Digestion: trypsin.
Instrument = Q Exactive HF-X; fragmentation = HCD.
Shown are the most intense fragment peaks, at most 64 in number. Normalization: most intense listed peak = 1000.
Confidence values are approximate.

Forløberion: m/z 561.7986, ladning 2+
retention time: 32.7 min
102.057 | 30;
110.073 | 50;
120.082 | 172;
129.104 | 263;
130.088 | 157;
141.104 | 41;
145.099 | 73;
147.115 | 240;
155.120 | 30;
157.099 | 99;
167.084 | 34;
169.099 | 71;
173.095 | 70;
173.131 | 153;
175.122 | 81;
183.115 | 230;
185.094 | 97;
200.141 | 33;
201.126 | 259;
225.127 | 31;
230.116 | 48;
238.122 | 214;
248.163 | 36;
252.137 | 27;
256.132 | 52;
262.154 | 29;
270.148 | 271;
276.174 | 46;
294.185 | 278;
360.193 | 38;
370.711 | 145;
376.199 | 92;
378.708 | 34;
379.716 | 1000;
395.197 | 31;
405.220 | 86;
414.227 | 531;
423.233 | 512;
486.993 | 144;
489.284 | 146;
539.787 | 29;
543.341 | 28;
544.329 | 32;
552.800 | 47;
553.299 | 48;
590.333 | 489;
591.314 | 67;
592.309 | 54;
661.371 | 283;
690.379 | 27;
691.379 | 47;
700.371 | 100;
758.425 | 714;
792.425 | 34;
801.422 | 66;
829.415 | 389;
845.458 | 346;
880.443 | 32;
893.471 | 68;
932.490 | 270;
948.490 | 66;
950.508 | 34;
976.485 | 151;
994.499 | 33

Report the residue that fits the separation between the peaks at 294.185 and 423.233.
The interval measures 129.048 and matches glutamate (E), residue mass 129.043.

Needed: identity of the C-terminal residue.
K (lysine).

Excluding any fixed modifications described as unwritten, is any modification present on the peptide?
None.

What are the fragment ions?
147.115 [y1], 294.185 [y2], 423.233 [y3], 950.508 [y7], 173.095 [b2], 700.371 [b6], 829.415 [b7], 976.485 [b8], 129.104 [y1-H2O], 130.088 [y1-NH3], 276.174 [y2-H2O], 405.220 [y3-H2O], 932.490 [y7-H2O], 145.099 [a2], 801.422 [a7], 948.490 [a8], 552.800 [precursor-H2O 2+], 102.057 [imm(E)], 120.082 [imm(F)], 553.299 [precursor-H2O 2+ iso1]

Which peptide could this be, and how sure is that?
TAERLEEFK
Probability: 0.99

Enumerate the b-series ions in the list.
b2, b6, b7 and b8.